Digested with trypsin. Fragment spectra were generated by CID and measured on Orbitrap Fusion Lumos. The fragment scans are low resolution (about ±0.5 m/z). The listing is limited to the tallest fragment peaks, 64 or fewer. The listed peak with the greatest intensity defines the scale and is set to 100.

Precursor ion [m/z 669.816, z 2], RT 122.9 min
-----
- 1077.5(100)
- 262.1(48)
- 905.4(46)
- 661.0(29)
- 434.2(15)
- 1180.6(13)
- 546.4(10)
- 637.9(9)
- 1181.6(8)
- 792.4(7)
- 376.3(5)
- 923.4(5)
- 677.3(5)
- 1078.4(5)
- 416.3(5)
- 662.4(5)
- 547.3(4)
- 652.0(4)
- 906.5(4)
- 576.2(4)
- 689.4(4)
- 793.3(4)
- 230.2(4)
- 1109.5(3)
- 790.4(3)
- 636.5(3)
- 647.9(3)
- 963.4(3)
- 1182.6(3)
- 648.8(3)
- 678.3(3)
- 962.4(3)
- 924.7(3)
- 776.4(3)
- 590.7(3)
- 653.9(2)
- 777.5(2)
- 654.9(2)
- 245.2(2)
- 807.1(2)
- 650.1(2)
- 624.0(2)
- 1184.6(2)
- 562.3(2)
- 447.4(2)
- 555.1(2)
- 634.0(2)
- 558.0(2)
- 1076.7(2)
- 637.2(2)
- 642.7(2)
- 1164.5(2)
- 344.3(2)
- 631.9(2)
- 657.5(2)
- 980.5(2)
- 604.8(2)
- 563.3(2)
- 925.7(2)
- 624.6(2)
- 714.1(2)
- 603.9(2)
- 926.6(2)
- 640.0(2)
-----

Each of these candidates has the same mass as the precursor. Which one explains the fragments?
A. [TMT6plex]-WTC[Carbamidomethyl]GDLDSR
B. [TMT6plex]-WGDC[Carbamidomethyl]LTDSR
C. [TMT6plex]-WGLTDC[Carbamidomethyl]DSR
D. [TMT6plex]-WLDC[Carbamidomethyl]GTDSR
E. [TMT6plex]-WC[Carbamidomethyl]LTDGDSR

Answer E: [TMT6plex]-WC[Carbamidomethyl]LTDGDSR.

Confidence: near certain
Fragment annotation: y2-NH3 (245.2), y2 (262.1), y4 (434.2), b2 (576.2), precursor-H2O^2+ (661.0), b3 (689.4), b4 (790.4), b5 (905.4), b5 M+1 (906.5), y8 (923.4), b6 (962.4), b7 (1077.5), b7 M+1 (1078.4), b8 (1164.5)